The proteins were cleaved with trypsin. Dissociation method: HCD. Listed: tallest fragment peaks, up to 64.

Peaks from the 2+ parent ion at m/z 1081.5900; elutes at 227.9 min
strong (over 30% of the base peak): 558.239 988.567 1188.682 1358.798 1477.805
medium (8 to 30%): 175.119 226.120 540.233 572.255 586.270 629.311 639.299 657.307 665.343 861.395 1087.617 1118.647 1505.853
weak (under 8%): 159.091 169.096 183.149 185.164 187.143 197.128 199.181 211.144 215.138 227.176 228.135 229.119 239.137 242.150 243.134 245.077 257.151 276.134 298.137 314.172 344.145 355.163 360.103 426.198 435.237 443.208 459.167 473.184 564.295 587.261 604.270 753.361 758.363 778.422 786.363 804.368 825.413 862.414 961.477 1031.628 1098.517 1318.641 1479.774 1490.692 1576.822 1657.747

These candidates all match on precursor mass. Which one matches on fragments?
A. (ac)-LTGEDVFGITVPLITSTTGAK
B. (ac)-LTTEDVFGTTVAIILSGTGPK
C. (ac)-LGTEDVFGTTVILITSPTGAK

Answer: A ((ac)-LTGEDVFGITVPLITSTTGAK).

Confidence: 0.99
Fragment annotation:
* 564.295 = y6+
* 665.343 = y7+
* 778.422 = y8+
* 988.567 = y10+
* 1087.617 = y11+
* 1188.682 = y12+
* 1358.798 = y14+
* 1505.853 = y15+
* 257.151 = b2+
* 314.172 = b3+
* 443.208 = b4+
* 558.239 = b5+
* 657.307 = b6+
* 804.368 = b7+
* 861.395 = b8+
* 239.137 = b2-H2O+
* 540.233 = b5-H2O+
* 639.299 = b6-H2O+
* 786.363 = b7-H2O+
* 629.311 = a6+
* 183.149 = internal PL-CO
* 187.143 = internal IT-CO
* 197.128 = internal VP
* 199.181 = internal LI-CO
* 211.144 = internal PL
* 215.138 = internal IT
* 227.176 = internal LI
* 245.077 = internal ED
* 344.145 = internal EDV